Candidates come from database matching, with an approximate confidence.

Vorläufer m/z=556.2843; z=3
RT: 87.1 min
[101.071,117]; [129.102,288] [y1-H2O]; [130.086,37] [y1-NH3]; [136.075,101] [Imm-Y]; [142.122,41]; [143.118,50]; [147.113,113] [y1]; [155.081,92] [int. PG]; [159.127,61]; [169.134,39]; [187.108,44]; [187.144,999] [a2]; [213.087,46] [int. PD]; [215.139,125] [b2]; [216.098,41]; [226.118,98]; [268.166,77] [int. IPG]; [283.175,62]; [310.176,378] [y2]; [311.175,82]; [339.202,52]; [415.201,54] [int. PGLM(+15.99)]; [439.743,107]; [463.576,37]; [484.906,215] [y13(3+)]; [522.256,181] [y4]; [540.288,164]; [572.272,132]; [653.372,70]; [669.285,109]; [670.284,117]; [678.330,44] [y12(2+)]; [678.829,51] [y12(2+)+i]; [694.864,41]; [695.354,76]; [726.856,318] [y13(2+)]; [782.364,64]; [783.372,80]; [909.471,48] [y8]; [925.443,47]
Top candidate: TIPGLM(+15.99)EGTTKPDYK
Assignment confidence: strong
Could also be: -
PTMs: oxidation on M6; Calculated mass: 1665.8284 Da; Precursor mass error: +1.6 ppm; Bond coverage: 6 of 14; Order taken from the database: T1-I2, G4-E7, G8-K11, P12-D13

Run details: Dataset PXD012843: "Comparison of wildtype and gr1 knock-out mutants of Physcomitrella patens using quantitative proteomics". The sample is from Physcomitrium patens. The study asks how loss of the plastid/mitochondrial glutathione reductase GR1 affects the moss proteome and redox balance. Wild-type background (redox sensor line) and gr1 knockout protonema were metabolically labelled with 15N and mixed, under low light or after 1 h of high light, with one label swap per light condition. Sample conditions: material: protonema; treatment: high light; time: 1 h; mixed genotypes: wild type background (plastid roGFP2 sensor line) and gr1 knockout. Digestion was done with trypsin. How were the spectra acquired? On Q Exactive, using HCD.